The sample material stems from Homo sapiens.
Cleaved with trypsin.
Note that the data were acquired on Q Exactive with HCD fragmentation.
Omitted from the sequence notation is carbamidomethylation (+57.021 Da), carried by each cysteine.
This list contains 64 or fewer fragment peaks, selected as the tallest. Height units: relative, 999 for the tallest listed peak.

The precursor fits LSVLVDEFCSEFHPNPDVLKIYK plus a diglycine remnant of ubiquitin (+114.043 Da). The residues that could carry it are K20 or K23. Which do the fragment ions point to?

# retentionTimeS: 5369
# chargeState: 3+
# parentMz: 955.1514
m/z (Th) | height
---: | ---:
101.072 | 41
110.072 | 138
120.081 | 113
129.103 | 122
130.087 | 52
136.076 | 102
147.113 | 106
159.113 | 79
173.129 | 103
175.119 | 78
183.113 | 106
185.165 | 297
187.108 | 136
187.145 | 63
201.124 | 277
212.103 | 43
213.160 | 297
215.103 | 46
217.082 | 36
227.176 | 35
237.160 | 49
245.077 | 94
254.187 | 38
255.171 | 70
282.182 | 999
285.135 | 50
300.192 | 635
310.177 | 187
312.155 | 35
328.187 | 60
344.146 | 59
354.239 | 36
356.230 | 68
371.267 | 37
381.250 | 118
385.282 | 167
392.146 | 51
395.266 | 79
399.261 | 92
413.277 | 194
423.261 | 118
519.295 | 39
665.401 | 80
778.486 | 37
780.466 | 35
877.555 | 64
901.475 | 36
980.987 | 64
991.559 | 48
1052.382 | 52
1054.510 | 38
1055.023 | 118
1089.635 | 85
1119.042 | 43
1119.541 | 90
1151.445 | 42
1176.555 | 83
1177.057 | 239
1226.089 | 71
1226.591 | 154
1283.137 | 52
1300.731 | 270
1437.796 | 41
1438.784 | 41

What is seen for y1 at 147.113, y2 at 310.177 and y3 at 423.261 fits K20 and does not fit K23. LSVLVDEFCSEFHPNPDVLK(gg)IYK, with K20 as the site.

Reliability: very strong
Ions assigned: b3-H2O 282.182, b3 300.192, int. VL-CO 185.165, int. VL 213.160, b2 201.124, y10 1300.731, b4 413.277, y2 310.177, a4 385.282, y19 2+ isotope 1226.591, immonium H 110.072, int. SV 187.108, y1-H2O 129.103, y3 423.261, immonium F 120.081, y1 147.113, b2-H2O 183.113, a2 173.129, immonium Y 136.076, int. DE 245.077, int. SVLV 399.261, y17 2+ isotope 1119.541, y8 1089.635, y18 2+ 1176.555, y4 665.401, int. SV-CO 159.113, b4-H2O 395.266, y19 2+ 1226.089, int. LK(gg) 356.230, y6 877.555, y15 2+ 980.987, int. LVD 328.187, int. VDE 344.146, y1-NH3 130.087, int. DEF 392.146, int. FH 285.135, int. VD 215.103, int. PN 212.103, y17 2+ 1119.042, y11 1437.796, int. K(gg)IY 519.295, y5 778.486, int. SE 217.082, int. PDVLK(gg)I 780.466, int. PDV 312.155